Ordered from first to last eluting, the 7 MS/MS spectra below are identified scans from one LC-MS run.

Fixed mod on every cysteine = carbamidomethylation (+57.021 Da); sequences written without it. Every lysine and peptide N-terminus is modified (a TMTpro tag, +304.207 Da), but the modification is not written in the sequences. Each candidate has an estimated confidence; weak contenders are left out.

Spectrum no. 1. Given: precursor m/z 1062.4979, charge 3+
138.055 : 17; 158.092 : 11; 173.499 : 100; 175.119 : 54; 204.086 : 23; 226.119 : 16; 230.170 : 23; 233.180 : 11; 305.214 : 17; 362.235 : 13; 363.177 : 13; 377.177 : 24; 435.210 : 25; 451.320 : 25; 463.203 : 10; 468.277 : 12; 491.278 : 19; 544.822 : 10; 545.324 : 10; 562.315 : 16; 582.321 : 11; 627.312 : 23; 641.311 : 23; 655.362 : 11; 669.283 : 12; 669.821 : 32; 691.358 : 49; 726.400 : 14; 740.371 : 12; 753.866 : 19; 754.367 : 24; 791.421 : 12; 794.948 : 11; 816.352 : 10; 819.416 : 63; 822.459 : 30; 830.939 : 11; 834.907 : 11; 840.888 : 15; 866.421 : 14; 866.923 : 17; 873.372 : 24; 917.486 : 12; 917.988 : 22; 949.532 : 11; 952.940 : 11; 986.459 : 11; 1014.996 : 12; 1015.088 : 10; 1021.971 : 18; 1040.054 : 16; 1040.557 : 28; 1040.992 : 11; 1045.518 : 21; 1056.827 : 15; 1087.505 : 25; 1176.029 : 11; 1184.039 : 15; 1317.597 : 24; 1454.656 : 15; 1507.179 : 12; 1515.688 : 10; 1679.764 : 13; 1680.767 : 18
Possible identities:
#1 GEAEQPGGGGHGPAPQHTETLGFYESDR, probability 99%
Modified residues: only the fixed ones; Backbone bonds with an ion: 17 of 27; Source protein: Transmembrane anterior posterior transformation 1 (Tapt1, A0A8I6A632); Residues: 192-219
Peak labels:
138.055 : 17 "n/a"; 158.092 : 11 "y(1)-NH3+"; 173.499 : 100 "n/a"; 175.119 : 54 "y(1)+"; 204.086 : 23 "n/a"; 226.119 : 16 "internal QP"; 230.170 : 23 "n/a"; 233.180 : 11 "n/a"; 305.214 : 17 "tag ion"; 362.235 : 13 "b(1)+"; 363.177 : 13 "internal PQH"; 377.177 : 24 "y(3)+"; 435.210 : 25 "n/a"; 451.320 : 25 "n/a"; 463.203 : 10 "internal PGGGGH"; 468.277 : 12 "n/a"; 491.278 : 19 "b(2)+"; 544.822 : 10 "n/a"; 545.324 : 10 "n/a"; 562.315 : 16 "b(3)+"; 582.321 : 11 "n/a"; 627.312 : 23 "n/a"; 641.311 : 23 "b(11)++"; 655.362 : 11 "n/a"; 669.283 : 12 "y(5)+"; 669.821 : 32 "b(12)++"; 691.358 : 49 "b(4)+"; 726.400 : 14 "n/a"; 740.371 : 12 "n/a"; 753.866 : 19 "b(14)++"; 754.367 : 24 "b(14)++ isotope"; 791.421 : 12 "a(5)+"; 794.948 : 11 "n/a"; 816.352 : 10 "y(6)+"; 819.416 : 63 "b(5)+"; 822.459 : 30 "n/a"; 830.939 : 11 "n/a"; 834.907 : 11 "n/a"; 840.888 : 15 "n/a"; 866.421 : 14 "b(16)++"; 866.923 : 17 "b(16)++ isotope"; 873.372 : 24 "y(7)+"; 917.486 : 12 "n/a"; 917.988 : 22 "n/a"; 949.532 : 11 "n/a"; 952.940 : 11 "y(17)++"; 986.459 : 11 "y(8)+"; 1014.996 : 12 "n/a"; 1015.088 : 10 "n/a"; 1021.971 : 18 "n/a"; 1040.054 : 16 "n/a"; 1040.557 : 28 "n/a"; 1040.992 : 11 "b(19)-H2O++"; 1045.518 : 21 "n/a"; 1056.827 : 15 "parent-NH3+++"; 1087.505 : 25 "y(9)+"; 1176.029 : 11 "n/a"; 1184.039 : 15 "y(23)++"; 1317.597 : 24 "y(11)+"; 1454.656 : 15 "y(12)+"; 1507.179 : 12 "n/a"; 1515.688 : 10 "n/a"; 1679.764 : 13 "y(14)+"; 1680.767 : 18 "y(14)+ isotope"

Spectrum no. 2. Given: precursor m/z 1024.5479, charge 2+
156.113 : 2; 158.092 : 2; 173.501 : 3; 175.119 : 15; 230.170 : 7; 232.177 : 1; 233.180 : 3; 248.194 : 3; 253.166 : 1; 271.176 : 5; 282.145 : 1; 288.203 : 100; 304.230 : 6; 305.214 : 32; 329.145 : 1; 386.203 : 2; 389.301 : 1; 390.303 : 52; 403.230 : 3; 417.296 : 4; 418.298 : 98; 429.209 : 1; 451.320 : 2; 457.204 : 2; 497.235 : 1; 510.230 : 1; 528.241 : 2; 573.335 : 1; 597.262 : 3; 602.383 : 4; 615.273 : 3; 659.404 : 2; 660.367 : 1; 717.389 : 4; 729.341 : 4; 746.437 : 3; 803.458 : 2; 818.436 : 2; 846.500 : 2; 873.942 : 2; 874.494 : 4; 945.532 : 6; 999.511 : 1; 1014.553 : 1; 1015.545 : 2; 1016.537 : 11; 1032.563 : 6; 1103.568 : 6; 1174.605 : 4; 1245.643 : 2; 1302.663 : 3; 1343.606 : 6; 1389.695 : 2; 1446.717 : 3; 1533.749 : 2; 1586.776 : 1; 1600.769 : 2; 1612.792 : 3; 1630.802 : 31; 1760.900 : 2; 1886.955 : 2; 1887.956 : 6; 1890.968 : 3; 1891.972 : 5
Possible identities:
#1 LPSGSGAASPTTGSAVDIR, probability 99%
Modified residues: only the fixed ones; Backbone bonds with an ion: 16 of 18; Source protein: AHNAK nucleoprotein (Ahnak, A0ABK0LFP9); Residues: 244-262
Peak labels:
156.113 : 2 "n/a"; 158.092 : 2 "y(1)-NH3+"; 173.501 : 3 "n/a"; 175.119 : 15 "y(1)+"; 230.170 : 7 "n/a"; 232.177 : 1 "n/a"; 233.180 : 3 "n/a"; 248.194 : 3 "n/a"; 253.166 : 1 "n/a"; 271.176 : 5 "y(2)-NH3+"; 282.145 : 1 "n/a"; 288.203 : 100 "y(2)+"; 304.230 : 6 "n/a"; 305.214 : 32 "tag ion"; 329.145 : 1 "internal PSGS"; 386.203 : 2 "y(3)-NH3+"; 389.301 : 1 "n/a"; 390.303 : 52 "a(1)+"; 403.230 : 3 "y(3)+"; 417.296 : 4 "n/a"; 418.298 : 98 "b(1)+"; 429.209 : 1 "n/a"; 451.320 : 2 "n/a"; 457.204 : 2 "internal PSGSGA"; 497.235 : 1 "n/a"; 510.230 : 1 "n/a"; 528.241 : 2 "n/a"; 573.335 : 1 "y(5)+"; 597.262 : 3 "n/a"; 602.383 : 4 "b(3)+"; 615.273 : 3 "n/a"; 659.404 : 2 "b(4)+"; 660.367 : 1 "y(6)+"; 717.389 : 4 "y(7)+"; 729.341 : 4 "n/a"; 746.437 : 3 "b(5)+"; 803.458 : 2 "b(6)+"; 818.436 : 2 "y(8)+"; 846.500 : 2 "a(7)+"; 873.942 : 2 "n/a"; 874.494 : 4 "b(7)+"; 945.532 : 6 "b(8)+"; 999.511 : 1 "y(10)-NH3+"; 1014.553 : 1 "b(9)-H2O+"; 1015.545 : 2 "parent-H2O++"; 1016.537 : 11 "y(10)+"; 1032.563 : 6 "b(9)+"; 1103.568 : 6 "y(11)+"; 1174.605 : 4 "y(12)+"; 1245.643 : 2 "y(13)+"; 1302.663 : 3 "y(14)+"; 1343.606 : 6 "n/a"; 1389.695 : 2 "y(15)+"; 1446.717 : 3 "y(16)+"; 1533.749 : 2 "y(17)+"; 1586.776 : 1 "n/a"; 1600.769 : 2 "n/a"; 1612.792 : 3 "y(18)-H2O+"; 1630.802 : 31 "y(18)+"; 1760.900 : 2 "b(17)+"; 1886.955 : 2 "n/a"; 1887.956 : 6 "n/a"; 1890.968 : 3 "n/a"; 1891.972 : 5 "n/a"

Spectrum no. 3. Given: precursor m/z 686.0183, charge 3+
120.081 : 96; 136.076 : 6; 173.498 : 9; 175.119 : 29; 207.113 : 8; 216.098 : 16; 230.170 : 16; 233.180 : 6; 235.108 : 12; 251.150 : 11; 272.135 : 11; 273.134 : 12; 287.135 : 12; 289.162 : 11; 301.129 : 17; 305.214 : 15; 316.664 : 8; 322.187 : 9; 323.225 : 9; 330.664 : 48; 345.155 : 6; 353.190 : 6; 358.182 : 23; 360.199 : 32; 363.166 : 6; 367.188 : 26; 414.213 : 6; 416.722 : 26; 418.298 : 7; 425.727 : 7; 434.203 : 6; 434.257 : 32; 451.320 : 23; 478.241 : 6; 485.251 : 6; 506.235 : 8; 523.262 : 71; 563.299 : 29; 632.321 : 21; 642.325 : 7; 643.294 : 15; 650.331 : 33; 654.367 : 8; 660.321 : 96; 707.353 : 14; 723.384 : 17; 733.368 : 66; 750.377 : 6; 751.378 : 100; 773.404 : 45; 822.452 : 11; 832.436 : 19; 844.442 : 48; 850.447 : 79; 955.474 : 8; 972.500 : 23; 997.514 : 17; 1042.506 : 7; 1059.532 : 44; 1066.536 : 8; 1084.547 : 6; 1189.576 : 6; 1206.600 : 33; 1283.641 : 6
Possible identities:
#1 EESTVFSQAIHYANR, probability 99%
Modified residues: only the fixed ones; Backbone bonds with an ion: 14 of 14; Source protein: SET binding factor 1 (Sbf1, M0RAP5); Residues: 749-763
Peak labels:
120.081 : 96 "immonium F"; 136.076 : 6 "immonium Y"; 173.498 : 9 "n/a"; 175.119 : 29 "y(1)+"; 207.113 : 8 "internal FS-CO"; 216.098 : 16 "internal SQ"; 230.170 : 16 "n/a"; 233.180 : 6 "n/a"; 235.108 : 12 "internal FS"; 251.150 : 11 "internal IH"; 272.135 : 11 "y(2)-NH3+"; 273.134 : 12 "internal HY-CO"; 287.135 : 12 "internal SQA"; 289.162 : 11 "y(2)+"; 301.129 : 17 "internal HY"; 305.214 : 15 "tag ion"; 316.664 : 8 "n/a"; 322.187 : 9 "internal AIH"; 323.225 : 9 "n/a"; 330.664 : 48 "y(5)++"; 345.155 : 6 "internal FSQ-H2O"; 353.190 : 6 "n/a"; 358.182 : 23 "n/a"; 360.199 : 32 "y(3)+"; 363.166 : 6 "internal FSQ"; 367.188 : 26 "n/a"; 414.213 : 6 "y(7)-NH3++"; 416.722 : 26 "n/a"; 418.298 : 7 "n/a"; 425.727 : 7 "n/a"; 434.203 : 6 "internal FSQA"; 434.257 : 32 "b(1)+"; 451.320 : 23 "n/a"; 478.241 : 6 "y(8)-NH3++"; 485.251 : 6 "internal AIHY"; 506.235 : 8 "y(4)-NH3+"; 523.262 : 71 "y(4)+"; 563.299 : 29 "b(2)+"; 632.321 : 21 "b(3)-H2O+"; 642.325 : 7 "n/a"; 643.294 : 15 "y(5)-NH3+"; 650.331 : 33 "b(3)+"; 654.367 : 8 "n/a"; 660.321 : 96 "y(5)+"; 707.353 : 14 "n/a"; 723.384 : 17 "a(4)+"; 733.368 : 66 "b(4)-H2O+"; 750.377 : 6 "n/a"; 751.378 : 100 "b(4)+"; 773.404 : 45 "y(6)+"; 822.452 : 11 "a(5)+"; 832.436 : 19 "b(5)-H2O+"; 844.442 : 48 "y(7)+"; 850.447 : 79 "b(5)+"; 955.474 : 8 "y(8)-NH3+"; 972.500 : 23 "y(8)+"; 997.514 : 17 "b(6)+"; 1042.506 : 7 "y(9)-NH3+"; 1059.532 : 44 "y(9)+"; 1066.536 : 8 "b(7)-H2O+"; 1084.547 : 6 "b(7)+"; 1189.576 : 6 "y(10)-NH3+"; 1206.600 : 33 "y(10)+"; 1283.641 : 6 "b(9)+"

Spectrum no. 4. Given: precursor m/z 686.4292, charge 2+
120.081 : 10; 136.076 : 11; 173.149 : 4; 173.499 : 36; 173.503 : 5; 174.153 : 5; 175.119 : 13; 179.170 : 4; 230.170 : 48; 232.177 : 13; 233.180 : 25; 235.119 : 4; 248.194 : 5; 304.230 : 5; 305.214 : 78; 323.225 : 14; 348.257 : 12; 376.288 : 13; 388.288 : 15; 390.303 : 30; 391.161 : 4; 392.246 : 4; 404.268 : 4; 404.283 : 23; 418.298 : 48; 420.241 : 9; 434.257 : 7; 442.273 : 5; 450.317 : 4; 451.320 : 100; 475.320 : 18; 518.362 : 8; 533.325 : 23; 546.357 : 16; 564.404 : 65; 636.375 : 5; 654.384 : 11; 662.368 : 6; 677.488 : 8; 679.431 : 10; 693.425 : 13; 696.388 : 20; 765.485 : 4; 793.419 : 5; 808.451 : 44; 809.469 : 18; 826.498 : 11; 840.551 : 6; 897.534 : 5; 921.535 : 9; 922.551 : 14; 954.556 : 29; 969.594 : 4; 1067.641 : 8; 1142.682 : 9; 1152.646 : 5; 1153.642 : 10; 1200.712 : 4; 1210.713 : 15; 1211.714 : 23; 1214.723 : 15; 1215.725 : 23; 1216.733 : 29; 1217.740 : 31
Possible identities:
#1 IGAFDLK, probability 99%
Modified residues: only the fixed ones; Backbone bonds with an ion: 6 of 6
Peak labels:
120.081 : 10 "immonium F"; 136.076 : 11 "n/a"; 173.149 : 4 "n/a"; 173.499 : 36 "n/a"; 173.503 : 5 "n/a"; 174.153 : 5 "n/a"; 175.119 : 13 "n/a"; 179.170 : 4 "n/a"; 230.170 : 48 "n/a"; 232.177 : 13 "n/a"; 233.180 : 25 "n/a"; 235.119 : 4 "n/a"; 248.194 : 5 "n/a"; 304.230 : 5 "n/a"; 305.214 : 78 "tag ion"; 323.225 : 14 "n/a"; 348.257 : 12 "n/a"; 376.288 : 13 "n/a"; 388.288 : 15 "n/a"; 390.303 : 30 "a(1)+"; 391.161 : 4 "internal GAFD"; 392.246 : 4 "n/a"; 404.268 : 4 "n/a"; 404.283 : 23 "n/a"; 418.298 : 48 "b(1)+"; 420.241 : 9 "n/a"; 434.257 : 7 "n/a"; 442.273 : 5 "n/a"; 450.317 : 4 "n/a"; 451.320 : 100 "y(1)+"; 475.320 : 18 "b(2)+"; 518.362 : 8 "a(3)+"; 533.325 : 23 "n/a"; 546.357 : 16 "b(3)+"; 564.404 : 65 "y(2)+"; 636.375 : 5 "n/a"; 654.384 : 11 "n/a"; 662.368 : 6 "n/a"; 677.488 : 8 "n/a"; 679.431 : 10 "y(3)+"; 693.425 : 13 "b(4)+"; 696.388 : 20 "n/a"; 765.485 : 4 "n/a"; 793.419 : 5 "n/a"; 808.451 : 44 "b(5)+"; 809.469 : 18 "y(4)-NH3+"; 826.498 : 11 "y(4)+"; 840.551 : 6 "n/a"; 897.534 : 5 "y(5)+"; 921.535 : 9 "b(6)+"; 922.551 : 14 "n/a"; 954.556 : 29 "y(6)+"; 969.594 : 4 "n/a"; 1067.641 : 8 "n/a"; 1142.682 : 9 "n/a"; 1152.646 : 5 "n/a"; 1153.642 : 10 "n/a"; 1200.712 : 4 "n/a"; 1210.713 : 15 "n/a"; 1211.714 : 23 "n/a"; 1214.723 : 15 "n/a"; 1215.725 : 23 "n/a"; 1216.733 : 29 "n/a"; 1217.740 : 31 "n/a"

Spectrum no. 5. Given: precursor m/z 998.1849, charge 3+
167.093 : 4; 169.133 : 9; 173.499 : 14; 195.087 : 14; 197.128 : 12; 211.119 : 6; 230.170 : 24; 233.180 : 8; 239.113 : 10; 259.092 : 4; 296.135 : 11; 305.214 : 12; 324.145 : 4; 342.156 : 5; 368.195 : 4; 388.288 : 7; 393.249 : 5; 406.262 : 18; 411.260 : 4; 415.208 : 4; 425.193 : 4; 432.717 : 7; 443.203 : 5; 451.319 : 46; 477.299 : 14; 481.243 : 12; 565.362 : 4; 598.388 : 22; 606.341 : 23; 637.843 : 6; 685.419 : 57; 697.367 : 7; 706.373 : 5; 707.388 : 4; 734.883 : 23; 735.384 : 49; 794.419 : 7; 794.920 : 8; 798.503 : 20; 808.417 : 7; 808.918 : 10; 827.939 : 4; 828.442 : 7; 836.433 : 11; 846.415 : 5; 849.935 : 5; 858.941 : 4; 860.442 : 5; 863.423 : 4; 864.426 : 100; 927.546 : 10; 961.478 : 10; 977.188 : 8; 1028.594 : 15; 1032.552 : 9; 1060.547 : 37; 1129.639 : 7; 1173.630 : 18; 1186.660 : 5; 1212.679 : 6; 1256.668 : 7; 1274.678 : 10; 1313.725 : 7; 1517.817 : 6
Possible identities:
#1 TAEEEPVITHGFTM[+15.9949]TTEISFK, probability 99%
Modified residues: oxidation on M14; Backbone bonds with an ion: 20 of 20; Source protein: 1-phosphatidylinositol 4,5-bisphosphate phosphodiesterase beta-1 (Plcb1, P10687); Residues: 369-389
Peak labels:
167.093 : 4 "internal HG-CO"; 169.133 : 9 "internal PV-CO"; 173.499 : 14 "n/a"; 195.087 : 14 "internal HG"; 197.128 : 12 "internal PV"; 211.119 : 6 "internal TH-CO"; 230.170 : 24 "n/a"; 233.180 : 8 "n/a"; 239.113 : 10 "internal TH"; 259.092 : 4 "internal EE"; 296.135 : 11 "internal THG"; 305.214 : 12 "tag ion"; 324.145 : 4 "n/a"; 342.156 : 5 "internal HGF"; 368.195 : 4 "n/a"; 388.288 : 7 "n/a"; 393.249 : 5 "n/a"; 406.262 : 18 "b(1)+"; 411.260 : 4 "internal PVIT"; 415.208 : 4 "n/a"; 425.193 : 4 "n/a"; 432.717 : 7 "n/a"; 443.203 : 5 "internal THGF"; 451.319 : 46 "y(1)+"; 477.299 : 14 "b(2)+"; 481.243 : 12 "n/a"; 565.362 : 4 "n/a"; 598.388 : 22 "y(2)+"; 606.341 : 23 "b(3)+"; 637.843 : 6 "n/a"; 685.419 : 57 "y(3)+"; 697.367 : 7 "b(10)-H2O++"; 706.373 : 5 "b(10)++"; 707.388 : 4 "a(4)+"; 734.883 : 23 "b(11)++"; 735.384 : 49 "b(4)+"; 794.419 : 7 "n/a"; 794.920 : 8 "n/a"; 798.503 : 20 "y(4)+"; 808.417 : 7 "b(12)++"; 808.918 : 10 "b(12)++ isotope"; 827.939 : 4 "n/a"; 828.442 : 7 "n/a"; 836.433 : 11 "a(5)+"; 846.415 : 5 "b(5)-H2O+"; 849.935 : 5 "b(13)-H2O++"; 858.941 : 4 "b(13)++"; 860.442 : 5 "n/a"; 863.423 : 4 "n/a"; 864.426 : 100 "b(5)+"; 927.546 : 10 "y(5)+"; 961.478 : 10 "b(6)+"; 977.188 : 8 "n/a"; 1028.594 : 15 "y(6)+"; 1032.552 : 9 "a(7)+"; 1060.547 : 37 "b(7)+"; 1129.639 : 7 "y(7)+"; 1173.630 : 18 "b(8)+"; 1186.660 : 5 "n/a"; 1212.679 : 6 "y(8)-CH4SO+"; 1256.668 : 7 "b(9)-H2O+"; 1274.678 : 10 "b(9)+"; 1313.725 : 7 "y(9)-CH4SO+"; 1517.817 : 6 "y(11)-CH4SO+"

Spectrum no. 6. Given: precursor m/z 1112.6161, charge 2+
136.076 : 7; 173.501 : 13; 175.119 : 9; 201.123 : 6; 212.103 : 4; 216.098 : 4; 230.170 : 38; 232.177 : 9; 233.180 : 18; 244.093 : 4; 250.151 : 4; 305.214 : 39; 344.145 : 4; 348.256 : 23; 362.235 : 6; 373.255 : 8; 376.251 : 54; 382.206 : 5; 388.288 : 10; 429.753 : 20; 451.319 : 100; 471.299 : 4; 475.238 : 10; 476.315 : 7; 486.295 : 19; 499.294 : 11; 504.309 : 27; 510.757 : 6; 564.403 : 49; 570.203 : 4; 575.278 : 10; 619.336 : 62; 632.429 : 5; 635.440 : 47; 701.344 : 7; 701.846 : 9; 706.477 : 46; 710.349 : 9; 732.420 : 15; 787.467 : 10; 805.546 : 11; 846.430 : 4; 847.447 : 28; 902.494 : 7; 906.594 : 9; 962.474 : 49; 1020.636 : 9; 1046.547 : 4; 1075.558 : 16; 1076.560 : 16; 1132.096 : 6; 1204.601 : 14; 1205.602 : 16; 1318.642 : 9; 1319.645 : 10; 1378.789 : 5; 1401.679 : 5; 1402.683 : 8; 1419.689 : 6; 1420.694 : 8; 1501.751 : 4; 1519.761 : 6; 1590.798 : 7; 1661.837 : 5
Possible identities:
#1 AQDLDDLENTVAALK, probability 99%
Modified residues: only the fixed ones; Backbone bonds with an ion: 14 of 14; Source protein: Leucine zipper transcription factor-like protein 1 (Lztfl1, Q562C6); Residues: 205-219
Peak labels:
136.076 : 7 "n/a"; 173.501 : 13 "n/a"; 175.119 : 9 "n/a"; 201.123 : 6 "internal TV"; 212.103 : 4 "n/a"; 216.098 : 4 "internal NT"; 230.170 : 38 "n/a"; 232.177 : 9 "n/a"; 233.180 : 18 "n/a"; 244.093 : 4 "internal QD"; 250.151 : 4 "n/a"; 305.214 : 39 "tag ion"; 344.145 : 4 "internal DLD"; 348.256 : 23 "a(1)+"; 362.235 : 6 "n/a"; 373.255 : 8 "n/a"; 376.251 : 54 "b(1)+"; 382.206 : 5 "n/a"; 388.288 : 10 "n/a"; 429.753 : 20 "n/a"; 451.319 : 100 "y(1)+"; 471.299 : 4 "n/a"; 475.238 : 10 "n/a"; 476.315 : 7 "a(2)+"; 486.295 : 19 "b(2)-H2O+"; 499.294 : 11 "n/a"; 504.309 : 27 "b(2)+"; 510.757 : 6 "n/a"; 564.403 : 49 "y(2)+"; 570.203 : 4 "n/a"; 575.278 : 10 "n/a"; 619.336 : 62 "b(3)+"; 632.429 : 5 "n/a"; 635.440 : 47 "y(3)+"; 701.344 : 7 "n/a"; 701.846 : 9 "n/a"; 706.477 : 46 "y(4)+"; 710.349 : 9 "n/a"; 732.420 : 15 "b(4)+"; 787.467 : 10 "n/a"; 805.546 : 11 "y(5)+"; 846.430 : 4 "n/a"; 847.447 : 28 "b(5)+"; 902.494 : 7 "n/a"; 906.594 : 9 "y(6)+"; 962.474 : 49 "b(6)+"; 1020.636 : 9 "y(7)+"; 1046.547 : 4 "n/a"; 1075.558 : 16 "b(7)+"; 1076.560 : 16 "b(7)+ isotope"; 1132.096 : 6 "n/a"; 1204.601 : 14 "b(8)+"; 1205.602 : 16 "b(8)+ isotope"; 1318.642 : 9 "b(9)+"; 1319.645 : 10 "b(9)+ isotope"; 1378.789 : 5 "n/a"; 1401.679 : 5 "b(10)-H2O+"; 1402.683 : 8 "b(10)-H2O+ isotope"; 1419.689 : 6 "b(10)+"; 1420.694 : 8 "b(10)+ isotope"; 1501.751 : 4 "n/a"; 1519.761 : 6 "n/a"; 1590.798 : 7 "n/a"; 1661.837 : 5 "n/a"

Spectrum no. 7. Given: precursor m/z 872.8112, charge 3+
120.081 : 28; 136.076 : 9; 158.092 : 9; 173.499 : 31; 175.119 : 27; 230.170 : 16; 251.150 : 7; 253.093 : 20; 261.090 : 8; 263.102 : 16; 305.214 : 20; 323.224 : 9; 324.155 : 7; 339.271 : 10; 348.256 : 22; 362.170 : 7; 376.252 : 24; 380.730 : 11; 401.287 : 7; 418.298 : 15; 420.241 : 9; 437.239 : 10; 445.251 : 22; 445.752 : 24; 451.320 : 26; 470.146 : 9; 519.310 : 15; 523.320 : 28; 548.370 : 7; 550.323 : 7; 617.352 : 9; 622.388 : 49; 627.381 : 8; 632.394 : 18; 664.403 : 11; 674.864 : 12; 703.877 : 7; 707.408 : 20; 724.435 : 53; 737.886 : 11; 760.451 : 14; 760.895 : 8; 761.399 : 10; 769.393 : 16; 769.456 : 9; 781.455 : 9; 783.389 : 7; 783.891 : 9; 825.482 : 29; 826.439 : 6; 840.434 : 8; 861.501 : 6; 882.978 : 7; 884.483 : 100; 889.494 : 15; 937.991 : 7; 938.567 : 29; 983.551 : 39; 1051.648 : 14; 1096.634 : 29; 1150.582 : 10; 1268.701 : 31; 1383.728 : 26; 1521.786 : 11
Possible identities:
#1 AFVFDVLHDGCLITPPELLR, probability 99%
Modified residues: only the fixed ones; Backbone bonds with an ion: 16 of 19; Source protein: Peroxisomal carnitine O-octanoyltransferase (Crot, P11466); Residues: 200-219
Peak labels:
120.081 : 28 "immonium F"; 136.076 : 9 "n/a"; 158.092 : 9 "y(1)-NH3+"; 173.499 : 31 "n/a"; 175.119 : 27 "y(1)+"; 230.170 : 16 "n/a"; 251.150 : 7 "internal LH"; 253.093 : 20 "internal HD"; 261.090 : 8 "n/a"; 263.102 : 16 "internal FD"; 305.214 : 20 "tag ion"; 323.224 : 9 "n/a"; 324.155 : 7 "internal PPE"; 339.271 : 10 "n/a"; 348.256 : 22 "a(1)+"; 362.170 : 7 "internal VFD"; 376.252 : 24 "b(1)+"; 380.730 : 11 "n/a"; 401.287 : 7 "y(3)+"; 418.298 : 15 "n/a"; 420.241 : 9 "n/a"; 437.239 : 10 "internal PPEL"; 445.251 : 22 "n/a"; 445.752 : 24 "n/a"; 451.320 : 26 "n/a"; 470.146 : 9 "internal HDGC"; 519.310 : 15 "n/a"; 523.320 : 28 "b(2)+"; 548.370 : 7 "n/a"; 550.323 : 7 "internal PPELL"; 617.352 : 9 "b(8)++"; 622.388 : 49 "b(3)+"; 627.381 : 8 "y(5)+"; 632.394 : 18 "n/a"; 664.403 : 11 "n/a"; 674.864 : 12 "b(9)++"; 703.877 : 7 "n/a"; 707.408 : 20 "y(6)-NH3+"; 724.435 : 53 "y(6)+"; 737.886 : 11 "n/a"; 760.451 : 14 "n/a"; 760.895 : 8 "y(13)++"; 761.399 : 10 "y(13)++ isotope"; 769.393 : 16 "n/a"; 769.456 : 9 "b(4)+"; 781.455 : 9 "n/a"; 783.389 : 7 "b(11)++"; 783.891 : 9 "b(11)++ isotope"; 825.482 : 29 "y(7)+"; 826.439 : 6 "n/a"; 840.434 : 8 "n/a"; 861.501 : 6 "n/a"; 882.978 : 7 "n/a"; 884.483 : 100 "b(5)+"; 889.494 : 15 "n/a"; 937.991 : 7 "b(14)-H2O++"; 938.567 : 29 "y(8)+"; 983.551 : 39 "b(6)+"; 1051.648 : 14 "y(9)+"; 1096.634 : 29 "b(7)+"; 1150.582 : 10 "n/a"; 1268.701 : 31 "y(11)+"; 1383.728 : 26 "y(12)+"; 1521.786 : 11 "n/a"

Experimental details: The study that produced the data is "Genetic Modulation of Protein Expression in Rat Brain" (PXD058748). The sample was prepared from Rattus norvegicus. Sample conditions: material: whole brain. Digestion of the proteins employed trypsin. Note that the data were acquired on Orbitrap Fusion with HCD fragmentation.